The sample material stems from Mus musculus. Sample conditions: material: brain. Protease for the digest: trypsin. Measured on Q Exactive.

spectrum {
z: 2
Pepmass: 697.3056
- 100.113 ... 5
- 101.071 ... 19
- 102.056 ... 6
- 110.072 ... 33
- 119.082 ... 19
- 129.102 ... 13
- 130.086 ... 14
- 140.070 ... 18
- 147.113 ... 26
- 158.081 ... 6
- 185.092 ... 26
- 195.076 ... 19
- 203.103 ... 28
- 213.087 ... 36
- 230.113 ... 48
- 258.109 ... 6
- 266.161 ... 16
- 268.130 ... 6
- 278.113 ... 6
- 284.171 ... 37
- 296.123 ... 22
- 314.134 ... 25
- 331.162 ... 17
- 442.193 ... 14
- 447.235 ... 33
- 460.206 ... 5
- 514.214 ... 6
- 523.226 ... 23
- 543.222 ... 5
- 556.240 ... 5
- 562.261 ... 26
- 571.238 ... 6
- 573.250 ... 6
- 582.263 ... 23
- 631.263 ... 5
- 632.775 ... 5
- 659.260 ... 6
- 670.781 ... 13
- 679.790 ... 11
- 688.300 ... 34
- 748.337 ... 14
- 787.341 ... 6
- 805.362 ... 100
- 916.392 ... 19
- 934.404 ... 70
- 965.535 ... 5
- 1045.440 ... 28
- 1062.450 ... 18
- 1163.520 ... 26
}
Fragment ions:
m/z 147.113: y1
m/z 284.171: y2
m/z 447.235: y3
m/z 562.261: y4
m/z 748.337: y5
m/z 805.362: y6
m/z 934.404: y7
m/z 1062.450: y8
m/z 1163.520: y9
m/z 582.263: y9 2+
m/z 632.775: y10 2+
m/z 460.206: b4
m/z 129.102: y1-H2O
m/z 130.086: y1-NH3
m/z 266.161: y2-H2O
m/z 787.341: y6-H2O
m/z 916.392: y7-H2O
m/z 1045.440: y8-NH3
m/z 523.226: y8-NH3 2+
m/z 573.250: y9-H2O 2+
m/z 213.087: b2-H2O
m/z 314.134: b3-H2O
m/z 442.193: b4-H2O
m/z 571.238: b5-H2O
m/z 102.056: a1
m/z 203.103: a2
m/z 688.300: precursor-H2O 2+
m/z 230.113: int(TQ)
m/z 258.109: int(QE)
m/z 331.162: int(TTQ)
m/z 101.071: immonium Q
m/z 110.072: immonium H
Candidate: ETTQEGWDYHK (high)
Modifications: none; Calculated monoisotopic mass: 1392.5946 Da; Precursor error: +1.5 ppm; Matched intensity: 81%; Taxon: Mus musculus; Measured neutral mass: 1392.597 Da; Residues whose order the peaks leave open: none